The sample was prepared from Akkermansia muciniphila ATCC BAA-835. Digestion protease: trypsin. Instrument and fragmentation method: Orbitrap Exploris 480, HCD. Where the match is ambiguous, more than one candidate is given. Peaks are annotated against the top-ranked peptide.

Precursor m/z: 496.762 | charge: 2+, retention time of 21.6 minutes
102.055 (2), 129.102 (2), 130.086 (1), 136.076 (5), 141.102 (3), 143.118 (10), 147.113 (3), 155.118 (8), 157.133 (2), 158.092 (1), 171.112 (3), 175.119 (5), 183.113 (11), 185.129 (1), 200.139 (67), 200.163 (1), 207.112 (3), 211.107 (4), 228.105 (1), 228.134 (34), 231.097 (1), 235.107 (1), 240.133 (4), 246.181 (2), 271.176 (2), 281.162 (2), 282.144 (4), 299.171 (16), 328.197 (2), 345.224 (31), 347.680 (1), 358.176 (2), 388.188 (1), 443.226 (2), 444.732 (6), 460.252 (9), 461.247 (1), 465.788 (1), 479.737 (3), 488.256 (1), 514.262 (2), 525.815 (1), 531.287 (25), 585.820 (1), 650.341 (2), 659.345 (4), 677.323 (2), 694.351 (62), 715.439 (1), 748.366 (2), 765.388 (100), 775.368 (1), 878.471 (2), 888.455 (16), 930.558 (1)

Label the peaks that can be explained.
{"175.119": "y1", "345.224": "y3", "460.252": "y4", "531.287": "y5", "694.351": "y6", "347.680": "y6^2", "765.388": "y7", "878.471": "y8", "228.134": "b2", "299.171": "b3", "158.092": "y1-NH3", "328.197": "y3-NH3", "443.226": "y4-NH3", "514.262": "y5-NH3", "677.323": "y6-NH3", "748.366": "y7-NH3", "211.107": "b2-NH3", "281.162": "b3-H2O", "282.144": "b3-NH3", "200.139": "a2", "271.176": "a3", "143.118": "internal GL-CO", "157.133": "internal LA-CO", "171.112": "internal GL", "185.129": "internal LA", "207.112": "internal AY-CO", "235.107": "internal AY", "136.076": "Y immonium"}

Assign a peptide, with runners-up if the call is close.
NLAYADGLR [99%]